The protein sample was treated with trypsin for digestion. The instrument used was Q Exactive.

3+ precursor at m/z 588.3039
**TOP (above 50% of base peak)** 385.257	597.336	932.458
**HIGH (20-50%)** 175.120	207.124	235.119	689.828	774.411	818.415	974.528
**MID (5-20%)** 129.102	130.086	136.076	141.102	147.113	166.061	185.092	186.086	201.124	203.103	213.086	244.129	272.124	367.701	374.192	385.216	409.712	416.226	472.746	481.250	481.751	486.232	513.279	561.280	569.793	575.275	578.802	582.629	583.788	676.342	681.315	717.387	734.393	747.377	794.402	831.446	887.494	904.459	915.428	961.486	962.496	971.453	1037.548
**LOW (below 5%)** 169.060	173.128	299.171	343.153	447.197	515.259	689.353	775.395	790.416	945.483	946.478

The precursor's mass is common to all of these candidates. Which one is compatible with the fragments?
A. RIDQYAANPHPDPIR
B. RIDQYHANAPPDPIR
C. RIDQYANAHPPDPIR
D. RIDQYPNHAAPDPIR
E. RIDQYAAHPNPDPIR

Option A: RIDQYAANPHPDPIR.

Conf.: 99%
Ions assigned:
136.076 imm. Y
175.120 y1
185.092 internal PD-CO
186.086 internal AN
207.124 internal PH-CO
213.086 internal PD
235.119 internal PH
299.171 y5^2+
367.701 y6^2+
374.192 b6^2+
385.216 b3
385.257 y3
409.712 b7^2+
416.226 y7^2+
447.197 internal PHPD
513.279 b4
515.259 b9^2+
575.275 b10-NH3^2+
582.629 p-NH3^3+
583.788 b10^2+
597.336 y5
676.342 b5
681.315 b12-NH3^2+
689.828 b12^2+
734.393 y6
747.377 b6
790.416 a7
818.415 b7
831.446 y7
904.459 a8
915.428 b8-NH3
932.458 b8
945.483 y8
946.478 y8 M+1